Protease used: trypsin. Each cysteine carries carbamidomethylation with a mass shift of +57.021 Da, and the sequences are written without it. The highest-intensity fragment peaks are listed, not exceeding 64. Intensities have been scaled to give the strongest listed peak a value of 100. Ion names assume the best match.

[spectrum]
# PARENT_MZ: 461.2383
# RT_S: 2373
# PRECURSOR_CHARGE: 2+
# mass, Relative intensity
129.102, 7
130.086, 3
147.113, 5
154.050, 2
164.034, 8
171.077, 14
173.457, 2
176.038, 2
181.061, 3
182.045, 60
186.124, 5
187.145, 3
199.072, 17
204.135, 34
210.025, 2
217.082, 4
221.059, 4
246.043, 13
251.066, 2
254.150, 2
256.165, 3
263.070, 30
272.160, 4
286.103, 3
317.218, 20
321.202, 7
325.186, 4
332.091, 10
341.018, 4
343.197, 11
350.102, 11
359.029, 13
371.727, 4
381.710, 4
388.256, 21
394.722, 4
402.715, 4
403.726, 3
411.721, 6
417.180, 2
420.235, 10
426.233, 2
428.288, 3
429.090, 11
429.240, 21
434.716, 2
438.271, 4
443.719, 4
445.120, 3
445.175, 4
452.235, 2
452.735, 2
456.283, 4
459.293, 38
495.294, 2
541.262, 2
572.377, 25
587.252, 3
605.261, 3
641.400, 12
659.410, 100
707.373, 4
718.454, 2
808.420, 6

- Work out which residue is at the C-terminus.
  Lysine, K.

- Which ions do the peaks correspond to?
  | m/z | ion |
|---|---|
| 147.113 | y_1 |
| 204.135 | y_2 |
| 317.218 | y_3 |
| 388.256 | y_4 |
| 459.293 | y_5 |
| 572.377 | y_6 |
| 659.410 | y_7 |
| 403.726 | y_8 2+ |
| 263.070 | b_2 |
| 350.102 | b_3 |
| 605.261 | b_6 |
| 129.102 | y_1-H2O |
| 130.086 | y_1-NH3 |
| 186.124 | y_2-H2O |
| 641.400 | y_7-H2O |
| 321.202 | y_7-H2O 2+ |
| 371.727 | y_8-CH4SO 2+ |
| 394.722 | y_8-H2O 2+ |
| 199.072 | b_2-CH4SO |
| 286.103 | b_3-CH4SO |
| 332.091 | b_3-H2O |
| 445.175 | b_4-H2O |
| 541.262 | b_6-CH4SO |
| 587.252 | b_6-H2O |
| 429.240 | precursor-CH4SO 2+ |
| 452.235 | precursor-H2O 2+ |
| 254.150 | SLA-H2O internal |
| 256.165 | LAA internal |
| 272.160 | SLA internal |
| 343.197 | SLAA internal |
| 452.735 | precursor-H2O 2+ isotope |

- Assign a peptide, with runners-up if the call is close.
  DM[Oxidation]SLAALGK (very high, 99%)